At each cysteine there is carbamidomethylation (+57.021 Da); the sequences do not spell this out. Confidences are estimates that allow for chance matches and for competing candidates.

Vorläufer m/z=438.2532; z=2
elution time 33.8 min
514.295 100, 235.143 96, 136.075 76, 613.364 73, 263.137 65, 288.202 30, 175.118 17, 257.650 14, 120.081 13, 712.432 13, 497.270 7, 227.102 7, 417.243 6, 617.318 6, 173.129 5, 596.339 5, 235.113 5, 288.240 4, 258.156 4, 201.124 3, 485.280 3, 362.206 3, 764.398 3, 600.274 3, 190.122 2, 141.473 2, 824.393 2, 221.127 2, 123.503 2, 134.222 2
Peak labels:
175.118: y1+
288.202: y2+
417.243: y3+
514.295: y4+
257.650: y4++
613.364: y5+
712.432: y6+
263.137: b2+
362.206: b3+
497.270: y4-NH3+
596.339: y5-NH3+
235.143: a2+
227.102: int PE
136.075: immonium Y
Match: YVVPEIR (99%)
Molecular formula: C41H66N10O11; Theoretical neutral mass: 874.4913 Da; Precursor mass error: +0.7 ppm; Matched intensity: 89%; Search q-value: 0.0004; Protein: Non-muscle myosin heavy chain II (nmy-2, Q22869); Protein positions: 573-579; Protein's organism: Caenorhabditis elegans; Precursor neutral mass: 874.492 Da; Order taken from the database: none

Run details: Sample: Caenorhabditis elegans. The sample: material: embryos; treatment: heat stress (26 °C); extract: GFP-Trap immunoprecipitation. The proteins underwent trypsin digestion. These are HCD spectra acquired on Orbitrap Exploris 480.